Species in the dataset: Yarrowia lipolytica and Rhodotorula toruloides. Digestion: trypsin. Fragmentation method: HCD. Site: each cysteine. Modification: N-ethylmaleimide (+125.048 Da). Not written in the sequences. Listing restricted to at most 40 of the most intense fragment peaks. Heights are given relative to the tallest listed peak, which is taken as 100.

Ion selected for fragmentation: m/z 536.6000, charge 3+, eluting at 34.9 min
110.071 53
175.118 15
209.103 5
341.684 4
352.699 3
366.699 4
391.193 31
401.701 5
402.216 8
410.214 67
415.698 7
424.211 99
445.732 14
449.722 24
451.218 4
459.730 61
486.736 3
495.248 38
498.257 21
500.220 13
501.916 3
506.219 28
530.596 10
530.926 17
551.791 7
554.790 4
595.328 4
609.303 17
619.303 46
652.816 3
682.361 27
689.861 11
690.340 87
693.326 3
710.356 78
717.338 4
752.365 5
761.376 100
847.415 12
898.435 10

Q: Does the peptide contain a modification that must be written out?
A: No.

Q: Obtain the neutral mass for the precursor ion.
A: 1606.778 Da, obtained as 3 × (m/z − 1.00728).

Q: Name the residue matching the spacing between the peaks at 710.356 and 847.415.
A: The difference is 137.059, which corresponds to histidine (H), residue mass 137.059.

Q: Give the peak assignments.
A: 175.118 = y1, 391.193 = y3, 506.219 = y4, 619.303 = y5, 690.340 = y6, 761.376 = y7, 898.435 = y8, 449.722 = y8^2, 554.790 = y10^2, 689.861 = y12^2, 498.257 = y13^3, 500.220 = b4, 710.356 = b6, 847.415 = b7, 424.211 = b7^2, 459.730 = b8^2, 495.248 = b9^2, 551.791 = b10^2, 609.303 = b11^2, 652.816 = b12^2, 717.338 = b13^2, 693.326 = b6-NH3, 415.698 = b7-NH3^2, 451.218 = b8-NH3^2, 486.736 = b9-NH3^2, 682.361 = a6, 530.596 = p-H2O^3, 530.926 = p-NH3^3, 209.103 = int(HA), 110.071 = imm H

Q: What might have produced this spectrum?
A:
- DNNRPIHAALDSER (confidence 0.99)